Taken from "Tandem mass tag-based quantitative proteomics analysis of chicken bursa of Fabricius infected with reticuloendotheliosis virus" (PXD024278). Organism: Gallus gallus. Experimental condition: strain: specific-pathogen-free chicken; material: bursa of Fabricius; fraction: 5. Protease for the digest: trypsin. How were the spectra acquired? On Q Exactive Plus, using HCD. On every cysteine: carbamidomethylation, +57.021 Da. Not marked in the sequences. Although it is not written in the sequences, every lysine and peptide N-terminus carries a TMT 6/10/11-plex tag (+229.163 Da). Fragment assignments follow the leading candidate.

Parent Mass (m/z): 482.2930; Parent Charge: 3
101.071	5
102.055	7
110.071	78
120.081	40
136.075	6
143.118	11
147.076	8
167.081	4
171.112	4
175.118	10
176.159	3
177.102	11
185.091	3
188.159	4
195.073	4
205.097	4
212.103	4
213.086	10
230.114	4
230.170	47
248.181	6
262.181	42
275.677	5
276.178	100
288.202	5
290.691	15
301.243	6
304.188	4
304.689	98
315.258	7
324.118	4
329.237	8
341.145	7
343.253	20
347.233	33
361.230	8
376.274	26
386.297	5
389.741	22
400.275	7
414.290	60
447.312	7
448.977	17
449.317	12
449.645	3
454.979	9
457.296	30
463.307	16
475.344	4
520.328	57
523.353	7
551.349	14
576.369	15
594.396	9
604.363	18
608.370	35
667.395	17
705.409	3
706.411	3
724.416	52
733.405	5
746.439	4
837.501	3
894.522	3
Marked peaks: 376.274 (y1) | 463.307 (y2) | 520.328 (y3) | 667.395 (y4) | 724.416 (y5) | 837.501 (y6) | 894.522 (y7) | 343.253 (b1) | 414.290 (b2) | 551.349 (b3) | 276.178 (b3 2+) | 608.370 (b4) | 304.689 (b4 2+) | 361.230 (b5 2+) | 389.741 (b6 2+) | 706.411 (y5-H2O) | 315.258 (a1) | 386.297 (a2) | 523.353 (a3) | 143.118 (int GI-CO) | 171.112 (int GI) | 177.102 (int GF-CO) | 205.097 (int GF) | 110.071 (immonium H) | 120.081 (immonium F) | 230.170 (intact tag)
Proposed peptide: LAHGIGFGSK
P(correct): 0.99
Modifications: only the fixed ones
Elemental formula: C61[13C]8H111N15[15N]2O16
Calculated monoisotopic mass: 1443.8604 Da
Intensity explained: 68%
Backbone bonds with an ion: 9 of 9
Cleavage: one end was not made by the enzyme